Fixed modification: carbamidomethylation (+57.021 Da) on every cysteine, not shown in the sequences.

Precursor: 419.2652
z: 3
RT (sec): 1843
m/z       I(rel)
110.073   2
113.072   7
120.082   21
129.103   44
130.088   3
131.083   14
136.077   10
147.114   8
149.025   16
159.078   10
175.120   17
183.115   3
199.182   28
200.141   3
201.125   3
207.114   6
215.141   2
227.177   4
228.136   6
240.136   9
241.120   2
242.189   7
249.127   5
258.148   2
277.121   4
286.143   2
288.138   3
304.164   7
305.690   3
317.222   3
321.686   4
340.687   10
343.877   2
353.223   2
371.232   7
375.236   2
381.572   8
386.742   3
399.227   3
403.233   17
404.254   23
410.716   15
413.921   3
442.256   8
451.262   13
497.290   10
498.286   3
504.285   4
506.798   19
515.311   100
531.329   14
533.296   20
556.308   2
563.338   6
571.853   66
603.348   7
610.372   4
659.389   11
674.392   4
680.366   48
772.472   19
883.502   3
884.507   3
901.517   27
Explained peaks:
y1 +R: 175.120
y2 +E: 304.164
y3 +V: 403.233
y4 +K: 531.329
y5 +Q: 659.389
y6 +L: 772.472
y6++: 386.742
y7 +E: 901.517
y7++: 451.262
y8++ +K: 515.311
y8+++: 343.877
y9++ +L: 571.853
y9+++: 381.572
b2 +IL: 227.177
y5-NH3++: 321.686
y7-H2O: 883.502
y7-H2O++: 442.256
y8-NH3++: 506.798
y9-NH3++: 563.338
a2: 199.182
int(KE-H2O): 240.136
int(LK): 242.189
int(KE): 258.148
int(LKE-H2O): 353.223
int(LKE): 371.232
y7-H2O 13C: 884.507
Sequences that fit:
1. ILKELQKVER - 99%
PTMs: none | Calculated monoisotopic mass: 1254.7660 Da | Precursor mass error: +6.2 ppm | Protein: Ankyrin repeat and KH domain-containing protein 1 (ANKHD1, Q8IWZ3) | Protein positions: 834-843 | Protein's organism: Homo sapiens | Measured neutral mass: 1254.774 Da | Order not shown by the fragments: none

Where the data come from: The origin of the sample is Homo sapiens. Digestion of the proteins employed trypsin. Fragmentation mode: HCD.